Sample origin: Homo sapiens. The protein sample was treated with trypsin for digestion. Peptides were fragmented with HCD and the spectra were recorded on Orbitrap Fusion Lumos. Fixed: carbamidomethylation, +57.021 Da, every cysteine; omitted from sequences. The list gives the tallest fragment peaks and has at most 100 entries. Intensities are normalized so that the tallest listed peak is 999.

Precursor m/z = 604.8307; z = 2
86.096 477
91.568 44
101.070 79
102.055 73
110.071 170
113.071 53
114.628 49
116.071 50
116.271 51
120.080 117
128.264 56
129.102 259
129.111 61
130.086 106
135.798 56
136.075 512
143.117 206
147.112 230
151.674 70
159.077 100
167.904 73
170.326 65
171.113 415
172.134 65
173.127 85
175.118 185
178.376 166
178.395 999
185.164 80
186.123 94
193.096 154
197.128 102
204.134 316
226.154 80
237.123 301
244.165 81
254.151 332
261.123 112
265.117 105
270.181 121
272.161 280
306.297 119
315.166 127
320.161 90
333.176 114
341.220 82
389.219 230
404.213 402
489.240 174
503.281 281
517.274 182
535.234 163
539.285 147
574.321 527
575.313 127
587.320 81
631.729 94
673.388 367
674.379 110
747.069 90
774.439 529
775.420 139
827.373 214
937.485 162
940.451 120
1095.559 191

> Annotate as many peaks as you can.
147.112 y1, 204.134 y2, 333.176 y3, 404.213 y4, 503.281 y5, 574.321 y6, 673.388 y7, 774.439 y8, 1095.559 y11, 171.113 b2, 272.161 b3, 129.102 y1-H2O, 130.086 y1-NH3, 186.123 y2-H2O, 315.166 y3-H2O, 539.285 y11-H2O++, 254.151 b3-H2O, 143.117 a2, 244.165 a3, 159.077 internal GT, 237.123 internal TY-CO, 265.117 internal TY, 270.181 internal VAV, 341.220 internal VAVA, 86.096 immonium L/I, 102.055 immonium E, 136.075 immonium Y

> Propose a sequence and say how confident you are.
* LGTYTVAVAEGK (very strong, 99%)

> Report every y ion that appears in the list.
y1, y2, y3, y4, y5, y6, y7, y8 and y11.

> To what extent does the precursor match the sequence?
Theoretical m/z 604.8297; mass error +1.6 ppm.

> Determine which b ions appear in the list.
b2 and b3.